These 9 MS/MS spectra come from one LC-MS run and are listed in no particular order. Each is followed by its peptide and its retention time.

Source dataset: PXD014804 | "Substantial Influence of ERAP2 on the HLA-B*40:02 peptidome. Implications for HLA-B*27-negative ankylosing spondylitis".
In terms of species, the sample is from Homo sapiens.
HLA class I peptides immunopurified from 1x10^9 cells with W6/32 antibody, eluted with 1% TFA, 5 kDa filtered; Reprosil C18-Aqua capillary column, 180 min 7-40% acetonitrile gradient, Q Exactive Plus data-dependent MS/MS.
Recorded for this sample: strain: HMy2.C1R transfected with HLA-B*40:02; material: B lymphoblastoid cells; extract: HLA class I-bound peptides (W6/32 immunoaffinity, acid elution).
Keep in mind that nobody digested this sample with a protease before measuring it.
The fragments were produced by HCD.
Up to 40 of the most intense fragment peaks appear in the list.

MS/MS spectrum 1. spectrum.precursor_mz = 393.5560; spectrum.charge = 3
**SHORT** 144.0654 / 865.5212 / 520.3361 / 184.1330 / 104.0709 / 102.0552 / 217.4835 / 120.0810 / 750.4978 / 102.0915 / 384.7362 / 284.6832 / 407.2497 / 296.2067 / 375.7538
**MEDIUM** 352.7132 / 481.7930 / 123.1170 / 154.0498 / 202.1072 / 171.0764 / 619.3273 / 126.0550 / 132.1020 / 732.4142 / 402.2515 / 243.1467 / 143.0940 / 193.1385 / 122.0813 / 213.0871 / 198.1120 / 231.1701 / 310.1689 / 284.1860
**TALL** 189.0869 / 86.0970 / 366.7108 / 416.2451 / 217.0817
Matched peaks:
- immonium L/I, 86.0970
- immonium E, 102.0552
- y1, 132.1020
- a2, 189.0869
- b2, 217.0817
- y2, 231.1701
- y6(2+), 375.7538
- LRH internal, 407.2497
- y8(2+), 481.7930
- LRHL internal, 520.3361
- PDLRH internal, 619.3273
- PDLRHL internal, 732.4142
- y6, 750.4978
- y7, 865.5212
Rank 1: SEPDLRHLVL
Conf.: 0.99
Elution time: 76.0 minutes

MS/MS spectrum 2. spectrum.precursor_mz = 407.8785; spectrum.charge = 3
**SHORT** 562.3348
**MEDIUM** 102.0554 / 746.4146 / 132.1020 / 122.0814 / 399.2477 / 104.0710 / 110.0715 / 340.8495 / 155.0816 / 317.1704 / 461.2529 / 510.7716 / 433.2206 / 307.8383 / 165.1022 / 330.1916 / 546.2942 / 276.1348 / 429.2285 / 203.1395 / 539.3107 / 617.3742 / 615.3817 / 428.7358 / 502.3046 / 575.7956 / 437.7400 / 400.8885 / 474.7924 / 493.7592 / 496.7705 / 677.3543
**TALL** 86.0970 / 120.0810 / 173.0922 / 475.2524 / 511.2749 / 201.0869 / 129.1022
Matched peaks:
- y1-18, 102.0554
- immonium F, 120.0810
- a2, 173.0922
- b2, 201.0869
- y7-18(2+), 428.7358
- y7-17(2+), 429.2285
- y7(2+), 437.7400
- y8(2+), 511.2749
- y9(2+), 575.7956
- y5, 617.3742
- y6, 746.4146
Rank 1: AEFQENVRKT
Conf.: 0.99
Elution time: 29.4 minutes

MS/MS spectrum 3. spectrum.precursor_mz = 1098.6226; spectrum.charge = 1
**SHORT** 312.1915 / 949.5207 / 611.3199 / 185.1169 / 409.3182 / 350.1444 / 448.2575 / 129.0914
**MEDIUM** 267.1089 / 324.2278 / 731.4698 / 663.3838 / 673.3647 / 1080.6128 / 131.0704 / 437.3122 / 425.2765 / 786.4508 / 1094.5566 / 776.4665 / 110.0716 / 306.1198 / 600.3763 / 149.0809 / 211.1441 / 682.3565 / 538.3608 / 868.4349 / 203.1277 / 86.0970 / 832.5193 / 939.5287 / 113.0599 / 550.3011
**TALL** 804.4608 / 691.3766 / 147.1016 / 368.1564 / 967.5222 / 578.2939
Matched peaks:
- immonium L/I, 86.0970
- immonium H, 110.0716
- PL internal, 211.1441
- b2, 267.1089
- TPL internal, 312.1915
- PLI internal, 324.2278
- b3, 368.1564
- TPLI internal, 425.2765
- PLII internal, 437.3122
- a5, 550.3011
- b5, 578.2939
- PLIIY internal, 600.3763
- a6, 663.3838
- b6-18, 673.3647
- b6, 691.3766
- y6, 731.4698
- a7, 776.4665
- b7-18, 786.4508
- b7, 804.4608
- y7, 832.5193
- a8, 939.5287
- b8-18, 949.5207
- b8, 967.5222
- p-18, 1080.6128
Rank 1: HETPLIIYL
Conf.: 0.99
Elution time: 94.6 minutes

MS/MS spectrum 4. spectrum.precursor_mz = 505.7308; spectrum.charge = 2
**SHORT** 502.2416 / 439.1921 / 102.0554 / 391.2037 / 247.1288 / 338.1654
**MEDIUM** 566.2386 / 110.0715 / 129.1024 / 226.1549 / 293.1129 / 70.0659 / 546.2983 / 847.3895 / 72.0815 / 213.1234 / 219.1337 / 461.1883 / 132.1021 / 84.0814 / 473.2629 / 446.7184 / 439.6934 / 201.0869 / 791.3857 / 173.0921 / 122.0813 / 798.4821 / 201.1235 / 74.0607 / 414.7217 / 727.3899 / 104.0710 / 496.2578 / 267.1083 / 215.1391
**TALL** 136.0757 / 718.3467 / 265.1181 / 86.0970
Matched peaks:
- immonium L/I, 86.0970
- immonium E, 102.0554
- y1, 132.1021
- immonium Y, 136.0757
- y2-18, 201.1235
- y2, 219.1337
- a2, 265.1181
- b2, 293.1129
- y5, 546.2983
- y7, 718.3467
- y8, 847.3895
Rank 1: YEGDGRNSL
Conf.: 0.99
Elution time: 32.1 minutes

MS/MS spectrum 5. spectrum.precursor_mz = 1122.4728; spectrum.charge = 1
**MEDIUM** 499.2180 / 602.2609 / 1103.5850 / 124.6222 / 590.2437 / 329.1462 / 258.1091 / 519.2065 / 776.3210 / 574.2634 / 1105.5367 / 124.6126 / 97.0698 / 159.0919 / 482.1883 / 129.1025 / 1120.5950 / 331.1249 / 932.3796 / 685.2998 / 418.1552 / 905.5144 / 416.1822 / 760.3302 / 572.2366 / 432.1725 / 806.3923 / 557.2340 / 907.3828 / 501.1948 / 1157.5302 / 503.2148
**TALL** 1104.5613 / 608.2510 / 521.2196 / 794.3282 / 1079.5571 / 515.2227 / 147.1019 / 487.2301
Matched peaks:
- immonium W, 159.0919
- b3, 258.1091
- b4, 329.1462
- TGGD internal, 331.1249
- a5, 487.2301
- y6-18, 503.2148
- b5, 515.2227
- y6, 521.2196
- a6, 574.2634
- y7-18, 590.2437
- b6, 602.2609
- y7, 608.2510
- b7-18, 685.2998
- b8, 760.3302
- y8-18, 776.3210
- y8, 794.3282
- b10, 932.3796
Rank 1: GEAAWSTGGDTA
Conf.: 0.99
Elution time: 47.6 minutes

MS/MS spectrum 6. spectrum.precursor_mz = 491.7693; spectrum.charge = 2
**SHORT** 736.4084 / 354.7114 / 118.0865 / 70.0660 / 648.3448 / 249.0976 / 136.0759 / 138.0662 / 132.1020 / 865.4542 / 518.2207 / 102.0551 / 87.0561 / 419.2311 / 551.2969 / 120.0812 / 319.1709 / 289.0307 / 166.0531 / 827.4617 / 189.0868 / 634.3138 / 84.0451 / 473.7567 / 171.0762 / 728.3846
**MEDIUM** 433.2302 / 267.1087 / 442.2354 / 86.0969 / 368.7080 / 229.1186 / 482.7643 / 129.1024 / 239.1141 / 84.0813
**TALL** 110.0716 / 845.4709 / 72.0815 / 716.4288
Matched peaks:
- immonium V, 72.0815
- immonium E-18, 84.0451
- immonium L/I, 86.0969
- immonium E, 102.0551
- immonium H, 110.0716
- y1, 118.0865
- y2-18, 229.1186
- a2, 239.1141
- b2-18, 249.0976
- b2, 267.1087
- b5(2+), 319.1709
- b6(2+), 368.7080
- b7(2+), 433.2302
- p-18(2+), 482.7643
- y6, 716.4288
- b6, 736.4084
- y7-18, 827.4617
- y7, 845.4709
- b7, 865.4542
Rank 1: HETRLVEV
Conf.: 0.99
Elution time: 38.2 minutes

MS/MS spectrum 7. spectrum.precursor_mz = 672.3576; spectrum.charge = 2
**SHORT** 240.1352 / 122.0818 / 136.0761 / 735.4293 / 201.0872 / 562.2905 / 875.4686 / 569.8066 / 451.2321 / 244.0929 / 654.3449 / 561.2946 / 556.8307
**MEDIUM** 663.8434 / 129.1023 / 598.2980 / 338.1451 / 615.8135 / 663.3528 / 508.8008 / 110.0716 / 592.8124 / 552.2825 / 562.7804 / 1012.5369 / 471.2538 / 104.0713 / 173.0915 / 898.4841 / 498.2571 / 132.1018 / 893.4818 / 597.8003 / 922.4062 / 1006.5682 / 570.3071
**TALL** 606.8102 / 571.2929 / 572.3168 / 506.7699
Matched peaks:
- immonium H, 110.0716
- y1, 132.1018
- immonium Y, 136.0761
- a2, 173.0915
- b2, 201.0872
- NE internal, 244.0929
- b3, 338.1451
- b4, 451.2321
- b8-17(2+), 498.2571
- b8(2+), 506.7699
- b9-18(2+), 562.2905
- b9-17(2+), 562.7804
- b9(2+), 571.2929
- y9(2+), 572.3168
- b10-18(2+), 597.8003
- b10-17(2+), 598.2980
- b10(2+), 606.8102
- p-18(2+), 663.3528
- p-17(2+), 663.8434
- b6, 735.4293
- y7-18, 875.4686
- y7, 893.4818
- b7, 898.4841
- y8, 1006.5682
- b8, 1012.5369
Rank 1: AEHLRKYNEAL
Conf.: 0.99
Elution time: 34.3 minutes

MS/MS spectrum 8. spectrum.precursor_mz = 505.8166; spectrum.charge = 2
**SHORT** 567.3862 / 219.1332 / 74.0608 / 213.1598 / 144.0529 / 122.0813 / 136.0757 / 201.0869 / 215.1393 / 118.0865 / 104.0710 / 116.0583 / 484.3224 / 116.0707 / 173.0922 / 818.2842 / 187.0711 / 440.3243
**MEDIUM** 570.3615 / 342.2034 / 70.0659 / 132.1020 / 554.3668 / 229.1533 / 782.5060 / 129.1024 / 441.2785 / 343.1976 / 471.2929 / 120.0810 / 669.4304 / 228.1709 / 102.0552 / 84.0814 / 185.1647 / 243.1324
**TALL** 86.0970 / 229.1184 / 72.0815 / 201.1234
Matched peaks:
- immonium P, 70.0659
- immonium V, 72.0815
- immonium K-17, 84.0814
- immonium L/I, 86.0970
- immonium E, 102.0552
- y1, 132.1020
- LV-28 internal, 185.1647
- a2, 201.1234
- LV internal, 213.1598
- EL-28 internal, 215.1393
- VK internal, 228.1709
- b2, 229.1184
- y2, 229.1533
- EL internal, 243.1324
- b3, 342.2034
- y3, 343.1976
- LVVK internal, 440.3243
- y4, 471.2929
- y5, 570.3615
- y6, 669.4304
Rank 1: VELVVKNPL
Conf.: 0.99
Elution time: 72.3 minutes

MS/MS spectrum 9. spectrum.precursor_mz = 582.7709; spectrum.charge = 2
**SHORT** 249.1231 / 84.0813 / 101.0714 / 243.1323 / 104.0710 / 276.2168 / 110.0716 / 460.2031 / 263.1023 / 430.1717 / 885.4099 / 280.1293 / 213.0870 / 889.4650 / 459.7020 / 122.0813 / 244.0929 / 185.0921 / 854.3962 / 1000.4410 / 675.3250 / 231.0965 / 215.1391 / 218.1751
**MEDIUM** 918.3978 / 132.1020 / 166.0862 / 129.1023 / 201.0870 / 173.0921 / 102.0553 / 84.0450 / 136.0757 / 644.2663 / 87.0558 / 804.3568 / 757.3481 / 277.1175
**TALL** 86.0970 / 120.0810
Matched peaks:
- immonium E-18, 84.0450
- immonium L/I, 86.0970
- immonium N, 87.0558
- immonium Q, 101.0714
- immonium E, 102.0553
- immonium H, 110.0716
- immonium F, 120.0810
- immonium Y, 136.0757
- y1, 166.0862
- y2-17, 263.1023
- y2, 280.1293
- b3, 430.1717
- b5, 644.2663
- b6, 757.3481
- b7, 885.4099
Rank 1: YEHVDIQNF
Conf.: 0.99
Elution time: 67.9 minutes